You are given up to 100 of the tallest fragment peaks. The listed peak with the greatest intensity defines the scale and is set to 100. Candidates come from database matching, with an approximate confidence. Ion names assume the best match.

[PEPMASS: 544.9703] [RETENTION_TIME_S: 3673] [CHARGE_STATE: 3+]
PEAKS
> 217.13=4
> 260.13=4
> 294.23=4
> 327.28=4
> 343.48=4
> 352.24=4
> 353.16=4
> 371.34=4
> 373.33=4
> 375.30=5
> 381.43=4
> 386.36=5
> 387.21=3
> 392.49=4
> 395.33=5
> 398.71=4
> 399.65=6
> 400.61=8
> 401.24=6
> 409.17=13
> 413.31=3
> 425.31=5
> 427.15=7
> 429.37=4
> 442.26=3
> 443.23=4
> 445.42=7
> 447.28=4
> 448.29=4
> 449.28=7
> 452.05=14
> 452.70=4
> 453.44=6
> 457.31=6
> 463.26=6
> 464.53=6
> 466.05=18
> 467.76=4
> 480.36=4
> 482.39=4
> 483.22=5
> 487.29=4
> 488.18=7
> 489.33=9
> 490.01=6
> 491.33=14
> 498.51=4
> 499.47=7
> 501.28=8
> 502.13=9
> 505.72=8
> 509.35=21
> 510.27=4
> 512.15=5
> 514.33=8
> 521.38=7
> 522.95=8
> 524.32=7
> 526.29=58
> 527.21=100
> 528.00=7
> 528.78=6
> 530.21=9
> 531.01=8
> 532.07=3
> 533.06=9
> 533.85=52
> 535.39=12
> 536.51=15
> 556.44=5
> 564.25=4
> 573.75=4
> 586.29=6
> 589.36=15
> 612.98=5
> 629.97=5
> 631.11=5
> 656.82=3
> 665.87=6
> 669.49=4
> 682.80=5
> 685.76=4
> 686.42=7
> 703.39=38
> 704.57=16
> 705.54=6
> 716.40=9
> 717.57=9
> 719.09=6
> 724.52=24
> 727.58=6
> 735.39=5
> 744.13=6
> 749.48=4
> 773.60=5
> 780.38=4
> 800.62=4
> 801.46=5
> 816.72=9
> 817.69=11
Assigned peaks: 375.30 = y3 +VEK; 589.36 = y5 +TL; 724.52 = y12²⁺; 526.29 = y13³⁺ +Q; 522.95 = b9²⁺; 466.05 = y8²⁺ or b8²⁺; 703.39 = y6 or b6
Best candidate: GQKIEFNLNTLVEK (0.99)

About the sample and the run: The sample analysed here came from Drosophila melanogaster. Affinity purification mass spectrometry of crosslinked Polycomb complex subunits from Drosophila embryo nuclei was used to identify alternative PRC2 forms and variant PRC1 complexes. Tagged bait proteins were purified with BioTAP-XL tandem affinity purification or a split-tag approach that requires two subunits to be tagged at once. The sample: material: embryo nuclear extract; time: 12 to 24 h embryos; treatment: bait Ez and Jarid2 (split-tag); genotype: split-tag transgenic line; method: split-tag affinity purification. Enzymatic digestion was performed using trypsin. Ions fragmented via CID. The fragment scans are low resolution (about ±0.5 m/z).